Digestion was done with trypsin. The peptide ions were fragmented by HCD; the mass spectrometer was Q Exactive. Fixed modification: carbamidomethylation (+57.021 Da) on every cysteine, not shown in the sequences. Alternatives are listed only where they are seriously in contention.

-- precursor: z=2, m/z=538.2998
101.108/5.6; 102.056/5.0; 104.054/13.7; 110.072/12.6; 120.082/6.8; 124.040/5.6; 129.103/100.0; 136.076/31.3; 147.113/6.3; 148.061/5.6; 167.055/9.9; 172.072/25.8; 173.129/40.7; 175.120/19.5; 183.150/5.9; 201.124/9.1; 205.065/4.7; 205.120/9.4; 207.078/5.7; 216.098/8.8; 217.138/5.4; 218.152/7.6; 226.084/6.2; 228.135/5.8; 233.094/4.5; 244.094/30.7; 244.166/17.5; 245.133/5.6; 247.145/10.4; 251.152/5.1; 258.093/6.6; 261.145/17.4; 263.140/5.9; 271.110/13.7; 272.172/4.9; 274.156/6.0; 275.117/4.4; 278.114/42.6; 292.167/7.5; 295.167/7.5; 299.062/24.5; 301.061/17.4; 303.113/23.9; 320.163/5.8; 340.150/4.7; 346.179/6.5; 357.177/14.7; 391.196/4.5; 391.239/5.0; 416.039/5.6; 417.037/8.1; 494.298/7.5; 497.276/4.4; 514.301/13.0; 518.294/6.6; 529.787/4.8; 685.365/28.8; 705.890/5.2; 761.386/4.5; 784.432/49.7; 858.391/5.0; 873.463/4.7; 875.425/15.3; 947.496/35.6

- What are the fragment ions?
  784.432 -> y7 | 947.496 -> y8 | 136.076 -> immonium Y | 685.365 -> y6 | 175.120 -> y1 | 514.301 -> y4 | 292.167 -> b2 | 274.156 -> b2-H2O | 320.163 -> internal YVG | 101.108 -> a1 | 102.056 -> immonium E | 391.239 -> b3 | 529.787 -> p-NH3(2+) | 497.276 -> y4-NH3

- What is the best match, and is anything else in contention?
  KYVGNPIER
How sure: firm
Other candidates: n/a

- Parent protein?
  Phytase-like domain-containing protein (AXG93_3472s1090, A0A176WNN9), residues 288 to 296.